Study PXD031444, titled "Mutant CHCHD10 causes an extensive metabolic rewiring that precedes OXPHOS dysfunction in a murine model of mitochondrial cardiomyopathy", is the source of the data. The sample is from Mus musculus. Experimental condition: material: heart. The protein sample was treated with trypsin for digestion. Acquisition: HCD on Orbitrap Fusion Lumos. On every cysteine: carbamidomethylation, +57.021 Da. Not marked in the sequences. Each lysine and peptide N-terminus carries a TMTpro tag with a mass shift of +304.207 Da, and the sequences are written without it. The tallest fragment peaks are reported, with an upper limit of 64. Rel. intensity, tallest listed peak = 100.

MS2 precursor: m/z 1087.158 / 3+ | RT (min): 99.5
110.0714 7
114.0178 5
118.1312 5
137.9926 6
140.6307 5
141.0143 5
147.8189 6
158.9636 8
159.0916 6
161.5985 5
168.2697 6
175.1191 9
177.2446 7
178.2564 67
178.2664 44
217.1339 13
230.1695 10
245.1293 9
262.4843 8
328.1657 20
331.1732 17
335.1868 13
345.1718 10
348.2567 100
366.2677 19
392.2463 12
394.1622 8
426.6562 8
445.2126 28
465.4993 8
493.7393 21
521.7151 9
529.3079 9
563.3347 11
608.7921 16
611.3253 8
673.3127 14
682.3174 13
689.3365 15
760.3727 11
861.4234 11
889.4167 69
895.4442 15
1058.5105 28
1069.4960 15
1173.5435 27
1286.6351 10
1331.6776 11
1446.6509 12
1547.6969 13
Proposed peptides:
#1 SHCAEPFTEYWTCLDYSNMQLFR: 99%
Intensity explained: 48%; Backbone bonds with an ion: 15 of 22; Source protein: NADH dehydrogenase [ubiquinone] 1 alpha subcomplex subunit 8 (Ndufa8, Q9DCJ5); Protein positions: 76-98; Species: Mus musculus; Observed mass: 3258.452 Da; Residues the ladder does not order: F7-E9, Y10-W11, C13-L14, S17-M19, Q20-L21
Assignments:
- 110.0714: Imm-H
- 159.0916: Imm-W
- 161.5985: y2(2+)
- 175.1191: y1
- 217.1339: PF-CO internal
- 245.1293: PF internal
- 345.1718: b3(2+)
- 392.2463: b1
- 394.1622: TEY internal
- 445.2126: b5(2+)
- 493.7393: b6(2+)
- 529.3079: b2
- 563.3347: y4
- 608.7921: b8-H2O(2+)
- 673.3127: b9-H2O(2+)
- 682.3174: b9(2+)
- 689.3365: b3
- 760.3727: b4
- 861.4234: a5
- 889.4167: b5
- 895.4442: y7
- 1058.5105: y8
- 1173.5435: y9
- 1446.6509: y11
- 1547.6969: y12